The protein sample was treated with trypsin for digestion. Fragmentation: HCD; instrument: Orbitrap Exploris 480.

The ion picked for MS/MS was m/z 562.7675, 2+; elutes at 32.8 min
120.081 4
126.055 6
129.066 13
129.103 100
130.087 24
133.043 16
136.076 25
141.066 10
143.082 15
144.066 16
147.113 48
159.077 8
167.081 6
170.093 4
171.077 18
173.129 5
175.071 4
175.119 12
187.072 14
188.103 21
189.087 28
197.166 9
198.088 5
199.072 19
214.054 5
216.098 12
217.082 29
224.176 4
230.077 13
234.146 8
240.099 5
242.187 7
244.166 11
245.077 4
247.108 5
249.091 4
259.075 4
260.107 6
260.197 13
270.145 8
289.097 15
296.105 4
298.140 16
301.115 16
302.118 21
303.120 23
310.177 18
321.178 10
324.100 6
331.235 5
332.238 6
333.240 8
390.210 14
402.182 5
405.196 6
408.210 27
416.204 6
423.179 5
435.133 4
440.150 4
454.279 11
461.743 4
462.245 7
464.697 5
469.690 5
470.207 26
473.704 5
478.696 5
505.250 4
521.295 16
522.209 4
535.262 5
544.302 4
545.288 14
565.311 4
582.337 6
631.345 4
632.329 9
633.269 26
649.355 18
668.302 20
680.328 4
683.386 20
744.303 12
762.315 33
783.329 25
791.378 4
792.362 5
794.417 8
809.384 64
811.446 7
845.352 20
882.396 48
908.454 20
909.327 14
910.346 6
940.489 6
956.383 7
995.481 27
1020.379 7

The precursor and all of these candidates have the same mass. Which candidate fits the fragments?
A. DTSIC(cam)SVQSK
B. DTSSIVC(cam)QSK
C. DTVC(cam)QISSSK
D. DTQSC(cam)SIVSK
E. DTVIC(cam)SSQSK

Option C, DTVC(cam)QISSSK. Matched b and y ion counts: 5 for A, 5 for B, 11 for C, 5 for D and 7 for E.

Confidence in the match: confident
Interpreted peaks:
- y1 +K, 147.11
- y2 +S, 234.15
- y3 +S, 321.18
- y4 +S, 408.21
- y5 +I, 521.30
- y6 +Q, 649.36
- y7 +C(cam), 809.38
- y7^2, 405.20
- y8 +V, 908.45
- y9^2 +T, 505.25
- b2 +DT, 217.08
- y1-18, 129.10
- y1-17, 130.09
- y6-18, 631.35
- y6-17, 632.33
- y7-18, 791.38
- y7-17, 792.36
- b2-18, 199.07
- b3-18, 298.14
- a2, 189.09
- internal C(cam)QI, 402.18
- immonium C(cam), 133.04
Probable co-eluting peptide: KLVDYDSQR (2+), giving y1 175.12, b2 242.19, y3 390.21, y5 668.30, y6 783.33, y7 882.40, y8 995.48